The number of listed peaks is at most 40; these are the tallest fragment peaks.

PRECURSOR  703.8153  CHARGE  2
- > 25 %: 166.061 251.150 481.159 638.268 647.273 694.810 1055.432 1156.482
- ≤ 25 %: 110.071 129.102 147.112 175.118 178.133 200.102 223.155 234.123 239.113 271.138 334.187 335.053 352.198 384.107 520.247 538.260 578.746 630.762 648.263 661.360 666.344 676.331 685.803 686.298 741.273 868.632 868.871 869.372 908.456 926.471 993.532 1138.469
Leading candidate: IHTGEKPYSC[Carbamidomethyl]SQ
Certainty: high, 90%
Competing matches: none
PTMs: carbamidomethylation on C10
Molecular formula: C59H91N17O21S
Theoretical neutral mass: 1405.6296 Da
From protein: Zinc finger protein 200 (ZNF200, P98182)
Protein positions: 301-312
Order taken from the database: G4-E5, P7-Y8, S9-Q12
Peak assignments: y4+ at 481.159, y6+ at 741.273, y7+ at 869.372, y9+ at 1055.432, y10+ at 1156.482, y10++ at 578.746, y11++ at 647.273, b2+ at 251.150, b3+ at 352.198, b5+ at 538.260, b6+ at 666.344, b8+ at 926.471, y10-H2O+ at 1138.469, y11-H2O++ at 638.268, b3-H2O+ at 334.187, b5-H2O+ at 520.247, b8-H2O+ at 908.456, a2+ at 223.155, prec-H2O++ at 694.810, internal HT at 239.113, imm. H at 110.071

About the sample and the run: Source organism: Homo sapiens. Precursors were fragmented using HCD.